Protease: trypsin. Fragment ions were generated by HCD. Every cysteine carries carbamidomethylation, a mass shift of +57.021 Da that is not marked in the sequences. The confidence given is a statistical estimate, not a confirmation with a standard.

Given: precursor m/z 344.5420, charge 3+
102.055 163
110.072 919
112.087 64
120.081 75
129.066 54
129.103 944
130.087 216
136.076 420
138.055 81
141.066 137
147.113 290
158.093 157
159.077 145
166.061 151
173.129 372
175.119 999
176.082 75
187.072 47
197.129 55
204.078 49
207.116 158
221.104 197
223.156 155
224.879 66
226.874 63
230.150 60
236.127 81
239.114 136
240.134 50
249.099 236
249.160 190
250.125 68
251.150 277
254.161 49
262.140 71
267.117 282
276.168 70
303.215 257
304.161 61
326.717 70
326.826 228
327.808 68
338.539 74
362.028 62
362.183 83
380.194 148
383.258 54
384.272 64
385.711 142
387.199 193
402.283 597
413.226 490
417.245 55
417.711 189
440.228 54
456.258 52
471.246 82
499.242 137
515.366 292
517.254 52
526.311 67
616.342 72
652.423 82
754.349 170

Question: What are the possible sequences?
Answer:
  EHLHIVKR [0.99]

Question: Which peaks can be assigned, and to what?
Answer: 102.06 a1 | 110.07 H immonium | 112.09 R-NH3 immonium | 158.09 y1-NH3 | 175.12 y1 | 239.11 a2 | 249.10 b2-H2O | 250.13 b4-H2O(2+) | 303.22 y2 | 326.72 y5(2+) | 338.54 precursor-H2O(3+) | 362.18 b3-H2O | 380.19 b3 | 383.26 y6(2+) | 384.27 y3-H2O | 402.28 y3 | 499.24 b4-H2O | 515.37 y4 | 517.25 b4 | 652.42 y5

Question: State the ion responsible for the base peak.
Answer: m/z 175.119: y1, the last residue (R), charge 1+.

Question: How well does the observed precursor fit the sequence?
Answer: Using the theoretical m/z of 344.5418, one obtains an error of +0.6 ppm.